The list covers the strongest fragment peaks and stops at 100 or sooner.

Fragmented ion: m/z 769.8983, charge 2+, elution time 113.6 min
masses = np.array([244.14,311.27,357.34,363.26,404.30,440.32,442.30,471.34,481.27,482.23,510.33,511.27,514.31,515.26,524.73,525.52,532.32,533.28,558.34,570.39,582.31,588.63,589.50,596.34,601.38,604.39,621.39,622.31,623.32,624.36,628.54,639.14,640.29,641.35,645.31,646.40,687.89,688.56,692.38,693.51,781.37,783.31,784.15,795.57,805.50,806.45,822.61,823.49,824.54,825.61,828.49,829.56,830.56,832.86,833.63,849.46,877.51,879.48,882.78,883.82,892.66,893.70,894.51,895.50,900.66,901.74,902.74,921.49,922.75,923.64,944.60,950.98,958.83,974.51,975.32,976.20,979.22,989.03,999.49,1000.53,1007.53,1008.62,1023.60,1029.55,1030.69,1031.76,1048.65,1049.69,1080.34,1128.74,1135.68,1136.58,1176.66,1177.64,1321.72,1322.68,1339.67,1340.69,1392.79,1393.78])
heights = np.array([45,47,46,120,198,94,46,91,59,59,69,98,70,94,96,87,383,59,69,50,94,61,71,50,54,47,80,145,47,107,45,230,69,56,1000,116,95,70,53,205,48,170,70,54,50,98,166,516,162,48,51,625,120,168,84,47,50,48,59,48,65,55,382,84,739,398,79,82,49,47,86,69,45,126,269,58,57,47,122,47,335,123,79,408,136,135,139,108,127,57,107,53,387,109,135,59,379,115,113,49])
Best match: AQYFEAIALQDAAK
Assignment confidence: very strong
Close rivals: -
Modified residues: none | Theoretical neutral mass: 1537.7777 Da | Precursor error: +2.9 ppm | Bonds covered: 11 of 13 | Source protein: Thiol:disulfide interchange protein (B9G79_14560, A0A1Z3NB67) | Position in protein: 151-164 | Precursor neutral mass: 1537.782 Da | Residues the ladder does not order: A1-Q2, D11-A12
Ion assignments: 363.26 -> b3 | 404.30 -> y4 | 482.23 -> a4 | 510.33 -> b4 | 514.31 -> y5-H2O | 515.26 -> y5-NH3 or y10 2+ | 532.32 -> y5 | 533.28 -> y5 M+1 | 621.39 -> b5-H2O | 622.31 -> b5-NH3 | 623.32 -> b5-NH3 M+1 | 645.31 -> y6 | 646.40 -> y6 M+1 | 692.38 -> b6-H2O | 805.50 -> b7-H2O | 806.45 -> b7-NH3 | 823.49 -> b7 | 824.54 -> b7 M+1 | 829.56 -> y8 | 830.56 -> y8 M+1 | 877.51 -> b8-NH3 | 894.51 -> b8 | 895.50 -> b8 M+1 | 900.66 -> y9 | 901.74 -> y9 M+1 | 1007.53 -> b9 | 1008.62 -> b9 M+1 | 1029.55 -> y10 | 1030.69 -> y10 M+1 | 1135.68 -> b10 | 1136.58 -> b10 M+1 | 1176.66 -> y11 | 1177.64 -> y11 M+1 | 1321.72 -> b12 | 1339.67 -> y12 | 1340.69 -> y12 M+1 | 1392.79 -> b13 | 1393.78 -> b13 M+1

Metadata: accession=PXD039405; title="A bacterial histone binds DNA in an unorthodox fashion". Recorded for this sample: organism: Bdellovibrio bacteriovorus; material: cells; extract: sucrose gradient top fraction (soluble cytosolic proteins); method: LTQ Orbitrap Velos, CID, 120 min stepped gradient. Proteolytic enzyme: trypsin. Fragmentation used: CID. MS2 resolution: low (0.5 m/z tolerance).